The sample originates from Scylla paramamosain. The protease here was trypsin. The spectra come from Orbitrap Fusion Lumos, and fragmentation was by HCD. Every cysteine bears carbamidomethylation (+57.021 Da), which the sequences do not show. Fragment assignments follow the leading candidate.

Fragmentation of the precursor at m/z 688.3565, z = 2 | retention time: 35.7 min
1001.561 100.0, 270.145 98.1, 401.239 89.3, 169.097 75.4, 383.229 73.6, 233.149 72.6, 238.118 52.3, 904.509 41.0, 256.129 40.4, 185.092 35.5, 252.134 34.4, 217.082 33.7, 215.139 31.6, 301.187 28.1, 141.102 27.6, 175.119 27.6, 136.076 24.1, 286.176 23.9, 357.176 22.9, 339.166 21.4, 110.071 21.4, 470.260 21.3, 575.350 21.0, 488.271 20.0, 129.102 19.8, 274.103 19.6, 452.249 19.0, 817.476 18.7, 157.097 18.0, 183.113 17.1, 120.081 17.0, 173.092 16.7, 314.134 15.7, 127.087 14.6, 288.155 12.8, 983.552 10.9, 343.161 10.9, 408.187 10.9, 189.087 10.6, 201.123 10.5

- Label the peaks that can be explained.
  {"y9": 1001.561, "internal-SVT-H2O": 270.145, "internal-ISVT": 401.239, "internal-GTP-H2O": 238.118, "y8": 904.509, "internal-GTP": 256.129, "b2": 217.082, "y1": 175.119, "y5": 575.350, "b3": 274.103, "y7": 817.476, "internal-PSE": 314.134, "internal-SVT": 288.155, "y9-H2O": 983.552, "internal-GTPS": 343.161, "a2": 189.087}

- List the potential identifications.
  TDGTPSEISVTLR
Chance of being right: 99%
Lower-ranked matches: n/a

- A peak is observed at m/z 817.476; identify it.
  Ion y7 is the peak at m/z 817.476: the last 7 residues (EISVTLR), charge 1+.

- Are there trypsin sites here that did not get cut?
  No.